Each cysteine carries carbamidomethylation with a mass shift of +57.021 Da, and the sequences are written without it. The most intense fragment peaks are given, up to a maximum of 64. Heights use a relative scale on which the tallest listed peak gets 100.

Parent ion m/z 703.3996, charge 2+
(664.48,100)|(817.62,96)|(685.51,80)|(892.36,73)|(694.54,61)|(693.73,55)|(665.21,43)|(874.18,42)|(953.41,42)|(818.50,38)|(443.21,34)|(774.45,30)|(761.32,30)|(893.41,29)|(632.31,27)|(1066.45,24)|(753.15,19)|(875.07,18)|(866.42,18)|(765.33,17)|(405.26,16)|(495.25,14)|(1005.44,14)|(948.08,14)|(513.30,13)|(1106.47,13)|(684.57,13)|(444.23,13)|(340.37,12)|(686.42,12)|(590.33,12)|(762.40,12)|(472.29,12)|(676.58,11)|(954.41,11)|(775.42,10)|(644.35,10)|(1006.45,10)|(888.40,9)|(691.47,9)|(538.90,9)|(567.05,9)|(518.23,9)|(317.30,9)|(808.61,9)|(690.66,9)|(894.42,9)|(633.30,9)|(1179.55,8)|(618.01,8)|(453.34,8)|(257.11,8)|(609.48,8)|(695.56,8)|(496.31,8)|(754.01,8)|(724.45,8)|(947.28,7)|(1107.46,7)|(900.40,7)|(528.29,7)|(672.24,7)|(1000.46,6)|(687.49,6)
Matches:
#1 LLIISTTPYQEK (firm, 99%)
Mods: none | Formula: C65H108N14O20 | Monoisotopic mass: 1404.7864 Da | Error: -1.3 ppm | Bond coverage: 6 of 11 | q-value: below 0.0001 | Neutral mass: 1404.785 Da | Order not fixed by the main ion series: P8-K12
Explained peaks:
y5	664.48
p-H2O++	694.54
y8	953.41
y9	1066.45
y7	866.42
y6	765.33
y10++	590.33
y8 M+1	954.41
y10	1179.55
b4	453.34
b7-H2O	724.45

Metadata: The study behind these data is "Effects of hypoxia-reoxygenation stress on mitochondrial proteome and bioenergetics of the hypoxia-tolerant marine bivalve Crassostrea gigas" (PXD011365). The sample derives from Magallana gigas. The sample: material: gill mitochondria; extract: phosphoprotein-enriched mitochondrial proteins. The digest was prepared with trypsin. Fragments were measured at unit resolution, so match them within 0.5 m/z.